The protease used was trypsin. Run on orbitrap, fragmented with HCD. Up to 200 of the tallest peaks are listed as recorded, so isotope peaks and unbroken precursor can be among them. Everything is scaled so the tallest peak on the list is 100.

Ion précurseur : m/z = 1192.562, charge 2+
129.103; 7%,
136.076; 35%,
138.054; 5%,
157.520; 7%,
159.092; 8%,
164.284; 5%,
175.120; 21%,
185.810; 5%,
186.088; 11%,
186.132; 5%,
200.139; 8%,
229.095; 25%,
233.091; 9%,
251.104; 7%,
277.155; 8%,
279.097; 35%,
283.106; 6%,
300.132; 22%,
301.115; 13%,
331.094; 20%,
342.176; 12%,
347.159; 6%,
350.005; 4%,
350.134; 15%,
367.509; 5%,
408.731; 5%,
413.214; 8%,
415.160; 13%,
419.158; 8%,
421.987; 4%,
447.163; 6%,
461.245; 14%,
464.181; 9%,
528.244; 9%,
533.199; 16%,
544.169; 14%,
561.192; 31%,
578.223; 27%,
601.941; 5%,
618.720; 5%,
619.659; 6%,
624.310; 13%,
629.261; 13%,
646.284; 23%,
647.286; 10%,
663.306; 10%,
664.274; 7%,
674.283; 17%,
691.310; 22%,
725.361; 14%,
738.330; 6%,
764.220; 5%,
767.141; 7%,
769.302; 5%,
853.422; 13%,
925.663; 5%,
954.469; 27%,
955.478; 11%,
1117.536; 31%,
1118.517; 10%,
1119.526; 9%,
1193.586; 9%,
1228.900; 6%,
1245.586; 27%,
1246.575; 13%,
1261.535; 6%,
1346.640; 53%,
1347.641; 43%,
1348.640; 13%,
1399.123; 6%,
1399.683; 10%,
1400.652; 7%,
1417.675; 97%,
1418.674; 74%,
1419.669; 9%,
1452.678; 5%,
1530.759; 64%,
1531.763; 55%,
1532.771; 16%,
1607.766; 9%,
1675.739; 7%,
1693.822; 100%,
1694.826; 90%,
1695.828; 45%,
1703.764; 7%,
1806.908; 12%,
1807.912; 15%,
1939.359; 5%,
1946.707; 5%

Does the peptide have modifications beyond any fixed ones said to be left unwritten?
No, none.

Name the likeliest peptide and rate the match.
YDANNIYLATQYTQTYNATR
Probability: 0.99

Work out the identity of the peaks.
136.076 -> Y immonium; 175.120 -> y(1); 186.088 -> internal AN; 229.095 -> internal NN; 251.104 -> a(2); 277.155 -> internal IY; 279.097 -> b(2); 300.132 -> internal ANN; 301.115 -> internal DAN; 342.176 -> internal NNI; 350.134 -> b(3); 413.214 -> internal ANNI; 415.160 -> internal DANN; 461.245 -> y(4); 464.181 -> b(4); 561.192 -> b(5)-NH3; 578.223 -> b(5); 624.310 -> y(5); 674.283 -> b(6)-NH3; 691.310 -> b(6); 725.361 -> y(6); 853.422 -> y(7); 954.469 -> y(8); 955.478 -> y(8) iso1; 1117.536 -> y(9); 1245.586 -> y(10); 1346.640 -> y(11); 1347.641 -> y(11) iso1; 1348.640 -> y(11) iso2; 1399.683 -> y(12)-H2O; 1400.652 -> y(12)-NH3; 1417.675 -> y(12); 1418.674 -> y(12) iso1; 1419.669 -> y(12) iso2; 1530.759 -> y(13); 1531.763 -> y(13) iso1; 1532.771 -> y(13) iso2; 1693.822 -> y(14); 1694.826 -> y(14) iso1; 1695.828 -> y(14) iso2; 1806.908 -> y(15); 1807.912 -> y(15) iso1

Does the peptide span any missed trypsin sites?
No.

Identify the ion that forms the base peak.
It is y(14) at m/z 1693.822: the last 14 residues (YLATQYTQTYNATR), charge 1+.

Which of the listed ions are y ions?
y1, y4, y5, y6, y7, y8, y9, y10, y11, y12, y13, y14 and y15.

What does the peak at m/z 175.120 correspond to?
The identity of the m/z 175.120 peak is y(1): the last residue (R), charge 1+.